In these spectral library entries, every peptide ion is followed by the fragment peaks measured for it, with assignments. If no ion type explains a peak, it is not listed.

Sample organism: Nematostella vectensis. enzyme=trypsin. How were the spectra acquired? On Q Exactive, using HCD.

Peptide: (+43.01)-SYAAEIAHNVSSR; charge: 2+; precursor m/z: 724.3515
peak 1154.597 I=15 "y11"
peak 1083.553 I=38 "y10"
peak 1012.517 I=38 "y9"
peak 995.481 I=3 "y9-NH3"
peak 883.475 I=43 "y8"
peak 770.390 I=76 "y7"
peak 715.835 I=16 "precursor-NH3++"
peak 699.352 I=49 "y6"
peak 678.310 I=6 "b6"
peak 659.330 I=21 "y12++"
peak 577.799 I=27 "y11++"
peak 565.225 I=24 "b5"
peak 562.295 I=24 "y5"
peak 542.281 I=21 "y10++"
peak 507.264 I=7 "y9++ iso1"
peak 506.763 I=6 "y9++"
peak 497.757 I=7 "y9-H2O++"
peak 448.253 I=7 "y4"
peak 442.240 I=7 "y8++"
peak 436.182 I=47 "b4"
peak 365.145 I=88 "b3"
peak 350.181 I=6 "y6++"
peak 349.183 I=16 "y3"
peak 294.108 I=41 "b2"
peak 276.097 I=45 "b2-H2O"
peak 272.124 I=11 "internal AAE"
peak 235.107 I=6 "internal YA"
peak 201.087 I=6 "internal AE"
peak 175.119 I=15 "y1"
peak 143.082 I=5 "internal AA"
peak 136.076 I=100 "imm. Y"
peak 110.072 I=14 "imm. H"
Reliability: high